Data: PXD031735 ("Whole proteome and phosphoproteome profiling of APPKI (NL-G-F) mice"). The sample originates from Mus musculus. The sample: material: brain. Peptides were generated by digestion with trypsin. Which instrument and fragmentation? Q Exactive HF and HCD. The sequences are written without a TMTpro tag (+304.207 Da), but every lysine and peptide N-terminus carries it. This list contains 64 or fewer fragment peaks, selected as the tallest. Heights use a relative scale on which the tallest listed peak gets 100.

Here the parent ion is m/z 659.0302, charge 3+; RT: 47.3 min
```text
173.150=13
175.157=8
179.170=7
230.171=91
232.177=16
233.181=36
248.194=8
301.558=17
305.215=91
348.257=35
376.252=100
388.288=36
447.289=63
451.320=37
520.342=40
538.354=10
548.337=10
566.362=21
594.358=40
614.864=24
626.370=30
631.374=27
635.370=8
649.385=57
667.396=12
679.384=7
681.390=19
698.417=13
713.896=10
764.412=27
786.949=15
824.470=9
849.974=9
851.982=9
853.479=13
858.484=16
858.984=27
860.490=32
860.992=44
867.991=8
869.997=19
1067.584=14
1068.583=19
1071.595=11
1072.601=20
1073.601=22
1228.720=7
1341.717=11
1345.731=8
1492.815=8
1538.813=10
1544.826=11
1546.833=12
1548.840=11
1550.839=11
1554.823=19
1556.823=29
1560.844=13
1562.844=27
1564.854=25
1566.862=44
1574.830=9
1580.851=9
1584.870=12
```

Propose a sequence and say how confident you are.
#1 AAFSKDES[+79.9663]K [99%]

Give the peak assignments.
- 376.252: b1
- 305.215: tag ion
- 447.289: b2
- 649.385: y3-H3PO4
- 520.342: y2-H3PO4
- 594.358: b3
- 451.320: y1
- 348.257: a1
- 626.370: precursor-H3PO4(3+)
- 764.412: y4-H3PO4
- 614.864: b6(2+)
- 566.362: a3
- 681.390: b4
- 713.896: b8-H3PO4(2+)
- 635.370: int(SKD)
- 1228.720: b6
- 679.384: b7(2+)